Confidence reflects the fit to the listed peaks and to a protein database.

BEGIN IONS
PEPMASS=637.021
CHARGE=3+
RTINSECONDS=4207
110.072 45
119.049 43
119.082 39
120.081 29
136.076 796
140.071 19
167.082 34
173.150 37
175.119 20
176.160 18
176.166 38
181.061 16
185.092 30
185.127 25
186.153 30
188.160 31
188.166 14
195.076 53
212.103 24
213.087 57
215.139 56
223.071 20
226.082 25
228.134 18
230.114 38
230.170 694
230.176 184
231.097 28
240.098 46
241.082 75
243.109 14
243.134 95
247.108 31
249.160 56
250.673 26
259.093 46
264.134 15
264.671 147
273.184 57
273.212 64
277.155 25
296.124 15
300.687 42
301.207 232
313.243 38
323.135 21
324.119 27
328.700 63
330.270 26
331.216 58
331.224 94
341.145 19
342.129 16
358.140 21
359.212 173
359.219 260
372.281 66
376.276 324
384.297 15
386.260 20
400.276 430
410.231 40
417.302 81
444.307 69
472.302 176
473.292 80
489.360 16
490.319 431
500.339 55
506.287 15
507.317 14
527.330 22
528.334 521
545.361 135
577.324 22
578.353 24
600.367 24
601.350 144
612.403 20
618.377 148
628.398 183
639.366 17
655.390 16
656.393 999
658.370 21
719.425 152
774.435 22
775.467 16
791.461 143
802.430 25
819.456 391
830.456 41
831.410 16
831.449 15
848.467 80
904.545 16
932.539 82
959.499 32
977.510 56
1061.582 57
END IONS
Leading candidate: [TMT6plex]-AVQQYLEETQNK[TMT6plex]
ID confidence: very high
Chemical formula: C78[13C]8H139N19[15N]2O27; Intensity explained: 71%; Bonds covered: 11 of 11; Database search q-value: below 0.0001; From protein: A-kinase anchor protein 7 isoforms alpha and beta (AKAP7, O43687); Protein's organism: Homo sapiens; Precursor neutral mass: 1908.041 Da
Fragment assignments: 136.08 is immonium Y, 212.10 is int TQ-H2O, 213.09 is int ET-H2O, 215.14 is int LE-CO, 228.13 is int VQ, 230.11 is int TQ, 230.17 is whole tag, 231.10 is int ET, 241.08 is int EE-H2O, 243.11 is int QN, 243.13 is int LE, 249.16 is int YL-CO, 259.09 is int EE, 273.21 is a1+, 277.16 is int YL, 301.21 is b1+, 372.28 is a2+, 376.28 is y1+, 400.28 is b2+, 473.29 is y2-NH3+, 490.32 is y2+, 500.34 is a3+, 528.33 is b3+, 600.37 is y3-H2O+, 601.35 is y3-NH3+, 618.38 is y3+, 628.40 is a4+, 639.37 is b4-NH3+, 656.39 is b4+, 719.43 is y4+, 791.46 is a5+, 802.43 is b5-NH3+, 819.46 is b5+, 830.46 is y5-H2O+, 848.47 is y5+, 904.55 is a6+, 932.54 is b6+, 959.50 is y6-H2O+, 977.51 is y6+, 1061.58 is b7+

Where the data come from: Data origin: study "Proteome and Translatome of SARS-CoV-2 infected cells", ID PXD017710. The sample was sourced from Homo sapiens. Conditions of this sample: run type: fraction series; material: cells; fraction: 3. Digested with trypsin. Fragmentation: HCD; instrument: Q Exactive HF.